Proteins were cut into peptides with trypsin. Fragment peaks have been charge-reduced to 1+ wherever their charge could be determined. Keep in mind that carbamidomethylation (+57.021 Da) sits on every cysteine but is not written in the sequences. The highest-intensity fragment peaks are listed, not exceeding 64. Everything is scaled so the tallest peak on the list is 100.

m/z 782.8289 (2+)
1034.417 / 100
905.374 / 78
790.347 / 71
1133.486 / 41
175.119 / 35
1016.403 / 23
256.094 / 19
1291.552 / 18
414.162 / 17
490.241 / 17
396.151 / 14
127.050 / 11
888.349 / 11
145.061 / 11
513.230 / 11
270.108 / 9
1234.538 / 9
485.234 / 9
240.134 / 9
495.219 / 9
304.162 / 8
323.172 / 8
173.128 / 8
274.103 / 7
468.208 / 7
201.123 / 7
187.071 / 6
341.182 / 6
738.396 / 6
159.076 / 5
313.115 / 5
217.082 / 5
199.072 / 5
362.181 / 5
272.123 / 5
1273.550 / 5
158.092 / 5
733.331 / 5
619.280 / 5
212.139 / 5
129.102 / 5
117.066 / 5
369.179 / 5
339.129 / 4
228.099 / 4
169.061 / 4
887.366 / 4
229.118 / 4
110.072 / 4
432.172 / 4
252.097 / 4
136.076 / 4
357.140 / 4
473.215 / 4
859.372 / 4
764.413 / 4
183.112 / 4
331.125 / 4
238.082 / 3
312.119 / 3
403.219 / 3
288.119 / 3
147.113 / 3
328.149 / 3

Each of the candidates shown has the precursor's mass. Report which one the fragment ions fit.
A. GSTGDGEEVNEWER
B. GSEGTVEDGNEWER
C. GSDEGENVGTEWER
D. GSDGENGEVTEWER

Candidate B: GSEGTVEDGNEWER. Matched b and y fragment ions: 6 for A, 15 for B, 5 for C and 5 for D.

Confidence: 0.99
Peak labels:
1034.417  y8
905.374  y7
790.347  y6
1133.486  y9
175.119  y1
1016.403  y8-H2O
256.094  b3-H2O
1291.552  y11
414.162  b5-H2O
490.241  y3
127.050  b2-H2O
888.349  y7-NH3
145.061  b2
513.230  b6-H2O
270.108  internal-EGT-H2O
1234.538  y10
304.162  y2
173.128  internal-TV-CO
274.103  b3
201.123  internal-TV
187.071  internal-EG
159.076  internal-GT
313.115  b4-H2O
217.082  internal-SE
199.072  internal-SE-H2O
1273.550  y11-H2O
158.092  y1-NH3
733.331  y5
619.280  y4
117.066  a2
169.061  internal-EG-H2O
887.366  y7-H2O
229.118  internal-VE
432.172  b5
473.215  y3-NH3
183.112  internal-TV-H2O
331.125  b4
288.119  internal-EGT